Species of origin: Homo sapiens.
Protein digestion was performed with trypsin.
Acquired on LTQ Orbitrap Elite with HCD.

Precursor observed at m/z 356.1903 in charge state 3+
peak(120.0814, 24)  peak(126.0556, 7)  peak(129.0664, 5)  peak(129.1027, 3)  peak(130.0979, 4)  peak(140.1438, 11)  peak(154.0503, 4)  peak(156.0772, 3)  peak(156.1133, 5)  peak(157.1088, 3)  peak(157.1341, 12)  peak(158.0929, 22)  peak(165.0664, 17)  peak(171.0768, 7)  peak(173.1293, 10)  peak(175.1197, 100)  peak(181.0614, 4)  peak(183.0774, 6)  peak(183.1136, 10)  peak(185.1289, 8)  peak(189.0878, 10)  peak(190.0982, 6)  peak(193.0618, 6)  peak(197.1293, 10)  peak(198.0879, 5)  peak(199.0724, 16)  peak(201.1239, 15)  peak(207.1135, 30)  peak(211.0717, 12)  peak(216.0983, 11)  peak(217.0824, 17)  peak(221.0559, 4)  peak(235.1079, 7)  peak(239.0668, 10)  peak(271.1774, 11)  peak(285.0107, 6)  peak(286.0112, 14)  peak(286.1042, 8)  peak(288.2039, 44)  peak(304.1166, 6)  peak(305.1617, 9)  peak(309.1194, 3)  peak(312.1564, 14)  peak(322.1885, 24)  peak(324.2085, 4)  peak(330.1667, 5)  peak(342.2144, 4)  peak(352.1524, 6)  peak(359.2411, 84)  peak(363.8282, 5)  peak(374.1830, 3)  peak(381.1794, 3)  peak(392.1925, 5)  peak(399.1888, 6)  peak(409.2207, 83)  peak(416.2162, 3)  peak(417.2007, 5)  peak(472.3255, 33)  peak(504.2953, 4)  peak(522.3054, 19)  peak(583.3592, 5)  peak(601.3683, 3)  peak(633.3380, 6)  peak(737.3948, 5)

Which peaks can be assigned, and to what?
y1 = 175.1197, y2 = 322.1885, y3 = 409.2207, y4 = 522.3054, y6 = 737.3948, b2 = 201.1239, b3 = 330.1667, b4 = 417.2007, y1-H2O = 157.1088, y1-NH3 = 158.0929, y2-NH3 = 305.1617, y3-NH3 = 392.1925, y4-H2O = 504.2953, y5-NH3 = 633.3380, b2-H2O = 183.1136, b3-H2O = 312.1564, b4-H2O = 399.1888, a2 = 173.1293, SE-CO internal = 189.0878, SQ-H2O internal = 198.0879, SE-H2O internal = 199.0724, SF-CO internal = 207.1135, SQ internal = 216.0983, SE internal = 217.0824, SF internal = 235.1079, SES-H2O internal = 286.1042, SES internal = 304.1166, SQLS internal = 416.2162, imm(F) = 120.0814

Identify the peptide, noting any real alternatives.
LSESQLSFR (secure, 99%)

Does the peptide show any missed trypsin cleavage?
No.

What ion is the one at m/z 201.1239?
Peak m/z 201.1239 -> b2: the first 2 residues (LS), charge 1+.